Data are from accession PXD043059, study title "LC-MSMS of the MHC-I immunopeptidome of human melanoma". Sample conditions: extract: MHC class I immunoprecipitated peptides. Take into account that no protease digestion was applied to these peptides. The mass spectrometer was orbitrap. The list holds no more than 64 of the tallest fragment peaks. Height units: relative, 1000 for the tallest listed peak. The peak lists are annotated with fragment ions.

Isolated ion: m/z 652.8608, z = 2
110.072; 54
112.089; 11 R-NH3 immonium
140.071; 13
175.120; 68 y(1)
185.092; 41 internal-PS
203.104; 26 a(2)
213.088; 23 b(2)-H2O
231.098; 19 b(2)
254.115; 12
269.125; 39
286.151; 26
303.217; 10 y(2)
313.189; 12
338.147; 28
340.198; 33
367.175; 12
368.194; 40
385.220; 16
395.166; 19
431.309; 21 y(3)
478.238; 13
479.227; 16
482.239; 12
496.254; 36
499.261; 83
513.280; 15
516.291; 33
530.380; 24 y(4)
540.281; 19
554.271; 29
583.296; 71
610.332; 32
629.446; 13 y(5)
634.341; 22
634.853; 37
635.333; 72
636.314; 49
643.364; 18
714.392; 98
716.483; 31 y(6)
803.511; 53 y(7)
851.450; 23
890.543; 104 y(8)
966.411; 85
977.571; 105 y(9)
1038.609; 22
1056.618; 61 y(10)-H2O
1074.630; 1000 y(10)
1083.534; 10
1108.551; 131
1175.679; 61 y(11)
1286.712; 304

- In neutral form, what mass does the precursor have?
  The m/z less the proton mass (1.00728), all multiplied by 2, is 1303.707 Da.

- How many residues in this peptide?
  Residue count: 12.

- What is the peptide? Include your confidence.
  ETPSSSSVVKKR
Probability: 99%
Not ruled out: none found

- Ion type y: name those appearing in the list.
  y1, y2, y3, y4, y5, y6, y7, y8, y9, y10 and y11.

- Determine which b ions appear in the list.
  b2.

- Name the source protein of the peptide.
  Phosphatidate phosphatase LPIN1 (LPIN1, Q14693), residues 144 to 155.